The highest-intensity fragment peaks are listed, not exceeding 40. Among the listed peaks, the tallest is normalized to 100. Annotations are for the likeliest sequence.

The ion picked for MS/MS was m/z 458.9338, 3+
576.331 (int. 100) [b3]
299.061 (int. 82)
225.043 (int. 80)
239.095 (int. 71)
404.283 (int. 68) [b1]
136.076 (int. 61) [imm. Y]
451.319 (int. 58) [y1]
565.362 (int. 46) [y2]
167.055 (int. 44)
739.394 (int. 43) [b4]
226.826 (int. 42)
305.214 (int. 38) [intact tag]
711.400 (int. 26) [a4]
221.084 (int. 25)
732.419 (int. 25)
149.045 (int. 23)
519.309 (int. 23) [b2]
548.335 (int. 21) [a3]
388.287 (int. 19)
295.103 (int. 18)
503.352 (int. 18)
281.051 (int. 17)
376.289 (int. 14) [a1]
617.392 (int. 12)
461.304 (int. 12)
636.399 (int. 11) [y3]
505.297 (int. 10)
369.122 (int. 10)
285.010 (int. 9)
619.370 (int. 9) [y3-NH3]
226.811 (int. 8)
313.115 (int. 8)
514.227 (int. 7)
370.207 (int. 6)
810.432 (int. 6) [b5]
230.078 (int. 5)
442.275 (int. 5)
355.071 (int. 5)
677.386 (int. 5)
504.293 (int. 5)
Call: [TMTpro]-VN[Deamidated]GYANK[TMTpro], high
Mods: a TMTpro tag on the N-terminus, deamidation on N2 and a TMTpro tag on K7 | Monoisotopic mass: 1373.7800 Da | Share of listed intensity explained: 48% | Observed mass: 1373.780 Da | Order taken from the database: none

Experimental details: Digestion was done with trypsin. Tandem mass spectra were obtained on Orbitrap Fusion Lumos.